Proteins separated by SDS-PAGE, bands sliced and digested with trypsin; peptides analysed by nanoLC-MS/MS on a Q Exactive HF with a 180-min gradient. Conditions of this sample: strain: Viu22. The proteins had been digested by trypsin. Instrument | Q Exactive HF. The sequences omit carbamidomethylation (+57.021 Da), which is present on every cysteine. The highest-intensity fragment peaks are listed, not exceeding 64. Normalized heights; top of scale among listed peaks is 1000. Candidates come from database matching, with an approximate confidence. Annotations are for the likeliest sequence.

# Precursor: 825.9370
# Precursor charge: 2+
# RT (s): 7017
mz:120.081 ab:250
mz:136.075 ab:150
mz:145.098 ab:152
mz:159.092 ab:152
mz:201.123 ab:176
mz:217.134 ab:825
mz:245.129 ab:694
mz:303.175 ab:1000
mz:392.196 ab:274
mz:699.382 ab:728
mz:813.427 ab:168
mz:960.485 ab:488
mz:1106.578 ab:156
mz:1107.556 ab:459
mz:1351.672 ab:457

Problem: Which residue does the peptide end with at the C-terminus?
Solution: Arginine (R).

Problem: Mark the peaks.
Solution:
120.081  imm. F
201.123  b2+
217.134  int PF-CO
245.129  int PF
303.175  y2+
392.196  int PFF
699.382  y6+
813.427  y7+
960.485  y8+
1107.556  y9+
1351.672  y11+

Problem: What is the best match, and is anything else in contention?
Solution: ISVPFFFNPALDQR
Estimated confidence: 0.99

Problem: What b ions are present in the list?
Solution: b2.

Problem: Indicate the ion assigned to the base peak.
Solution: Ion: y2+. m/z: 303.175. Corresponds to the last 2 residues (QR), charge 1+.